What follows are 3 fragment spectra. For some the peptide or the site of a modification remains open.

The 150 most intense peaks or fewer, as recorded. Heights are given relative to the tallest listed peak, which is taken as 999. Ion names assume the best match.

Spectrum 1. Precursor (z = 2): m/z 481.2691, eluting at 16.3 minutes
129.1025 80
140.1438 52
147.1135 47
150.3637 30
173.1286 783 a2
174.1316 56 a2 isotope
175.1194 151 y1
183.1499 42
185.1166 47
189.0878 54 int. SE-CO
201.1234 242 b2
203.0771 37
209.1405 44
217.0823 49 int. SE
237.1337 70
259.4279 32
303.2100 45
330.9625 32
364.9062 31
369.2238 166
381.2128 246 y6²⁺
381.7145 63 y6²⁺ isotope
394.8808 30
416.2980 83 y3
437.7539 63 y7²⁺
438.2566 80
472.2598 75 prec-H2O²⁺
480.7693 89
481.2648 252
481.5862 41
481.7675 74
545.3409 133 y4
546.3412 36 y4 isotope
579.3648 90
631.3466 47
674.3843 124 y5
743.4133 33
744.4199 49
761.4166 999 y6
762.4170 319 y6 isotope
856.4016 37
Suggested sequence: SLSEEIKR - very high
Modifications: none; Stretches of unproven order: I6-K7

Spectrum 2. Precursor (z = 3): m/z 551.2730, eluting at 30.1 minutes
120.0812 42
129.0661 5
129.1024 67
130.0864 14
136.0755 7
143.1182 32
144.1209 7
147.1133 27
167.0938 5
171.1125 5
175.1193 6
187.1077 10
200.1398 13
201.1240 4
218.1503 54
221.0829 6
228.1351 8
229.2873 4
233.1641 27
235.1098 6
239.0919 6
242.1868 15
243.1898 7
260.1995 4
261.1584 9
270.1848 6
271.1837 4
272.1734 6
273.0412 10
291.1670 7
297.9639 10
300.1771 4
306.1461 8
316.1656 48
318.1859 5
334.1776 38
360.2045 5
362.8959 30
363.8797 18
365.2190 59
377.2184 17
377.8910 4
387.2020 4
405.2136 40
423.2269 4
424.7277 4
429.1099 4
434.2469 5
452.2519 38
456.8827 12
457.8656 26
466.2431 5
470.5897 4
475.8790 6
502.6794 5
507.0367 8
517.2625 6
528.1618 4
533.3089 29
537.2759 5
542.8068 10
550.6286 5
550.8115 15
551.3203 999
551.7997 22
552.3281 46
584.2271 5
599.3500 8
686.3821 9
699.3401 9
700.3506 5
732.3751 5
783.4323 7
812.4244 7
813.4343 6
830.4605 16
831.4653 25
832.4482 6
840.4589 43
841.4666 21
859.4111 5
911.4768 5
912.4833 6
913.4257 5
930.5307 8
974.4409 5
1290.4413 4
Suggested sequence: no confident match

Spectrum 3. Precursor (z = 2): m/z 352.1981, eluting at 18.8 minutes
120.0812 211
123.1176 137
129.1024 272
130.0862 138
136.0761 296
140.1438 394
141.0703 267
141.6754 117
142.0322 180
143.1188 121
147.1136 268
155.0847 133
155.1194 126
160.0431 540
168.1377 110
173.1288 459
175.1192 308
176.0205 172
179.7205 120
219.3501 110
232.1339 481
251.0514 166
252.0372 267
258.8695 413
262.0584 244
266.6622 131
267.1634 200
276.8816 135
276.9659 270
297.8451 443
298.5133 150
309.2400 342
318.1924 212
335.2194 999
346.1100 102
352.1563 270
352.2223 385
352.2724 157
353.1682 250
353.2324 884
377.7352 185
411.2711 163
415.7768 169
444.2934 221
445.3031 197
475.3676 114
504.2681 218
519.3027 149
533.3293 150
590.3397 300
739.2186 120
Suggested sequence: unidentified

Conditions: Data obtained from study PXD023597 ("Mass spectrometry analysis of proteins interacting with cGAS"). Sampled organism(s): Homo sapiens. The study looks for proteins that associate with the DNA sensor cGAS. HEK293A cells expressing SFB-tagged cGAS or an empty vector, infected with HSV-1 or mock-infected, were used for S-protein pull-down followed by mass spectrometry. PCBP2 was then followed up as a negative regulator of cGAS activity. Conditions of this sample: strain: HEK293A; material: cell lysate immunoprecipitate; extract: S-protein agarose pull-down, SDS-PAGE gel slices, trypsin digest. The sample was digested using trypsin. The mass spectrometer used was LTQ Orbitrap Elite, with HCD as the fragmentation method.